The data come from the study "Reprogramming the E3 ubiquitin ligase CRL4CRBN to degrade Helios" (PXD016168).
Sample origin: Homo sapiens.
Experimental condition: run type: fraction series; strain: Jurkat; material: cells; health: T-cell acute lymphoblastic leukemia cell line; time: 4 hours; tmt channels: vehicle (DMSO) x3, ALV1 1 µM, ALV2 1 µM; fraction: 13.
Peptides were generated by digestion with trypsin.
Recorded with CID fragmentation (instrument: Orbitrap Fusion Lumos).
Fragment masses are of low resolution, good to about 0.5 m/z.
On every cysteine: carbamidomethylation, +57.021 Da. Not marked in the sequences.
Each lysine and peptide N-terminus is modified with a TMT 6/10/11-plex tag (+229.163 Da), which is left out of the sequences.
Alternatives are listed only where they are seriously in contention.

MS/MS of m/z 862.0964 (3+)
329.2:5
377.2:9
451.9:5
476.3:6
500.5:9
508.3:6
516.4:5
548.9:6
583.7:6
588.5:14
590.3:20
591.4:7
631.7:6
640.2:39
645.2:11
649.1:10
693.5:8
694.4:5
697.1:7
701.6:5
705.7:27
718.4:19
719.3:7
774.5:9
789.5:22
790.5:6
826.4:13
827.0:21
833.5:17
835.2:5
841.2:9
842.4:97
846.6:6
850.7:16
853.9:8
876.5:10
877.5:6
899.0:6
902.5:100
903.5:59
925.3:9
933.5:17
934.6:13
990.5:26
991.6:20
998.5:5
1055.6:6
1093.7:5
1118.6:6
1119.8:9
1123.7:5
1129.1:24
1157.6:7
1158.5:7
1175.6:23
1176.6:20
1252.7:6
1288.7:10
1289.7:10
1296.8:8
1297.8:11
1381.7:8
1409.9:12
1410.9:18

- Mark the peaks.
  329.2 (y3), 476.3 (y4), 500.5 (b8^2+), 516.4 (b3), 588.5 (y12^2+), 590.3 (y5), 591.4 (y5 isotope), 645.2 (y13^2+), 649.1 (b11^2+), 701.6 (y14^2+), 705.7 (b12^2+), 718.4 (y6), 719.3 (y6 isotope), 774.5 (b6), 789.5 (y7), 790.5 (y7 isotope), 826.4 (b15^2+), 842.4 (y17^2+), 876.5 (y8), 877.5 (y8 isotope), 902.5 (b7), 903.5 (b7 isotope), 925.3 (b18-H2O^2+), 933.5 (y9), 934.6 (y9 isotope), 990.5 (y10), 1118.6 (y11), 1119.8 (b21-H2O^2+), 1175.6 (y12), 1176.6 (y12 isotope), 1288.7 (y13), 1289.7 (y13 isotope), 1296.8 (b11), 1409.9 (b12)

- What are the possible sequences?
  SQASGNQPPSILGQGGSAQNM(ox)GPR - near certain, 99%